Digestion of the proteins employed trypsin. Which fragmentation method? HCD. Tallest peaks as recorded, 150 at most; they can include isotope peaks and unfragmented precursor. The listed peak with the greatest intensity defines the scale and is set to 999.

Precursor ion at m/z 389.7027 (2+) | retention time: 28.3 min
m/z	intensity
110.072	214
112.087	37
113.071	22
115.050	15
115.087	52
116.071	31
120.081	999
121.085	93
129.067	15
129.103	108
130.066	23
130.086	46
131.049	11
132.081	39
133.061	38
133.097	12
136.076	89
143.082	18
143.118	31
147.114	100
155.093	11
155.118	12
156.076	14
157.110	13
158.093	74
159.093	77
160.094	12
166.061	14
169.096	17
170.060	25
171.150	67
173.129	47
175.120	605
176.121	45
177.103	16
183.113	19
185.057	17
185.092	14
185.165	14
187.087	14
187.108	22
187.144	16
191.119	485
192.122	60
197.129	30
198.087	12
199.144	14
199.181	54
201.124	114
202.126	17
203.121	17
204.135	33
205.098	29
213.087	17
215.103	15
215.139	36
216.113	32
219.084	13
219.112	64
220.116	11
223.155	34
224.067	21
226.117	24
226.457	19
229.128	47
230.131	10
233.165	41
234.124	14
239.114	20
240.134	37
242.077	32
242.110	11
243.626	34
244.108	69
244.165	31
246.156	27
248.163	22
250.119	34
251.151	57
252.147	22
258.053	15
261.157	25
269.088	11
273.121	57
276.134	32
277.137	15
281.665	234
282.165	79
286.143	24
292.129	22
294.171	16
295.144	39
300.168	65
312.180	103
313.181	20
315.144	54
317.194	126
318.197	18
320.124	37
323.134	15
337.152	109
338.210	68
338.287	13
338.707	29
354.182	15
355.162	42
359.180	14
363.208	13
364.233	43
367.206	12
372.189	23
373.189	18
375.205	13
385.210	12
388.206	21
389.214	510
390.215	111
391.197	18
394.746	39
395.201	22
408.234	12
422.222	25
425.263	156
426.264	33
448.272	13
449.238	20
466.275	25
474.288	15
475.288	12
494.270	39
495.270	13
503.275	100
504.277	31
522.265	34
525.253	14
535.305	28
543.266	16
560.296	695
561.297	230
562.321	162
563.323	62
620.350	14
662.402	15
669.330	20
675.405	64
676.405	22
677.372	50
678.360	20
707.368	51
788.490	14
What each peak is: y1 175.120, y2 246.156, y3 317.194, y4 503.275, y5 560.296, y6 707.368, y6^2 354.182, b2 219.112, b3 276.134, y1-H2O 157.110, y1-NH3 158.093, y2-NH3 229.128, y3-NH3 300.168, y4-NH3^2 243.626, y5-NH3 543.266, a2 191.119, int. AA-CO 115.087, int. AA 143.082, int. FG-CO 177.103, int. FG 205.098, int. GW-CO 216.113, int. GW 244.108, int. GWA 315.144, imm R-NH3 112.087, imm F 120.081, imm W 159.093, imm F iso1 121.085, imm W iso1 160.094, y1 iso1 176.121, a2 iso1 192.122, b2 iso1 220.116, y2-NH3 iso1 230.131, y3 iso1 318.197, y4 iso1 504.277, y5 iso1 561.297
Rank 1: AFGWAAR (prob. 99%)
Formula: C37H51N11O8
Bonds covered: 6 of 6
From protein: non-specific serine/threonine protein kinase (LOC123052200, A0A3B6D9F4)
Location: 914-920
Order not fixed by the main ion series: none